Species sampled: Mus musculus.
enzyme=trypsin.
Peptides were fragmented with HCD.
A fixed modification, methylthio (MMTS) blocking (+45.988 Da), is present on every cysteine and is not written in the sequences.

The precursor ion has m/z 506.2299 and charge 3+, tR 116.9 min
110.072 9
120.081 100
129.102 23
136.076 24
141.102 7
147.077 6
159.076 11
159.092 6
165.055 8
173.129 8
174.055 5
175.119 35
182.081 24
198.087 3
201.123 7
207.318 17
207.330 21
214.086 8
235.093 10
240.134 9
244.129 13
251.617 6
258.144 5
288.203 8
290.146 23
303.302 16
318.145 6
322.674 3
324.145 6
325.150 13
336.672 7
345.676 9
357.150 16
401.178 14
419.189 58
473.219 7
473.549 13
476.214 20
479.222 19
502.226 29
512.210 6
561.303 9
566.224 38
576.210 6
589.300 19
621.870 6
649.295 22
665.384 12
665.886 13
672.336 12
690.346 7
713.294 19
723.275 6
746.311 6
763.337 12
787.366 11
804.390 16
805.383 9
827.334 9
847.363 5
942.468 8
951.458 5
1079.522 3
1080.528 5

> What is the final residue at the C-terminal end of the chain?
Arginine [R].

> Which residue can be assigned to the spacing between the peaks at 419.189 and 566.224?
The residue matching the gap of 147.035 is methionine (M) with oxidation, residue mass 147.035.

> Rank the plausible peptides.
1) KEW(diox)LTNFM(ox)EDR (90%)

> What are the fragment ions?
120.08 imm. F | 159.09 imm. W | 175.12 y1 | 240.13 b2-H2O | 258.14 b2 | 290.15 y2 | 325.15 y5-CH4SO++ | 336.67 b5-H2O++ | 345.68 b5++ | 357.15 y5++ | 401.18 y3-H2O | 419.19 y3 | 476.21 b3 | 502.23 y4-CH4SO | 561.30 a4 | 566.22 y4 | 589.30 b4 | 649.30 y5-CH4SO | 672.34 b5-H2O | 690.35 b5 | 713.29 y5 | 763.34 y6-CH4SO | 787.37 b6-NH3 | 804.39 b6 | 827.33 y6 | 951.46 b7